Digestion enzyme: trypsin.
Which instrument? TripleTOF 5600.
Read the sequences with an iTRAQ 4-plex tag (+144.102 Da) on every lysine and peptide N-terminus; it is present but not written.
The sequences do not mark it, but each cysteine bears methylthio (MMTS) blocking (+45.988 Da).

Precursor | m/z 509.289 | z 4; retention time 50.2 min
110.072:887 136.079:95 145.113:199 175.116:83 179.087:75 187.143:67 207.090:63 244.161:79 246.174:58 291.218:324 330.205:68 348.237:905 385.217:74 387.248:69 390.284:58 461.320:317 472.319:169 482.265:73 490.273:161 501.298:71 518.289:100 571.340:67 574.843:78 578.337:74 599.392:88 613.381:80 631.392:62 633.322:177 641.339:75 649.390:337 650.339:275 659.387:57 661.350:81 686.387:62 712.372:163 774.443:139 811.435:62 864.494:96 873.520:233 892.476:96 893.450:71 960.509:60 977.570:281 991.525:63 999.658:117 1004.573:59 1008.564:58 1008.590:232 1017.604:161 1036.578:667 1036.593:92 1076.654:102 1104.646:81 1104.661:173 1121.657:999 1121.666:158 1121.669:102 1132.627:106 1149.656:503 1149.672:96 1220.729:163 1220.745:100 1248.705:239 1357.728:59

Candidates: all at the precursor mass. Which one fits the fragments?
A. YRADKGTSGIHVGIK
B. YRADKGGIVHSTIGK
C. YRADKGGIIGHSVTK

B
Matched fragment ions of the b and y series: 4 for A, 8 for B and 5 for C.

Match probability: 0.90
Fragment ions: [(348.237, "y2"), (110.072, "imm H"), (1036.578, "b7"), (1149.656, "b8"), (649.390, "y5"), (291.218, "y1"), (461.320, "y3"), (650.339, "b4"), (633.322, "b4-NH3"), (490.273, "b6++"), (1121.666, "a8"), (1132.627, "b8-NH3"), (518.289, "b3-NH3"), (385.217, "y6-NH3++"), (387.248, "internal KGG"), (631.392, "y5-H2O")]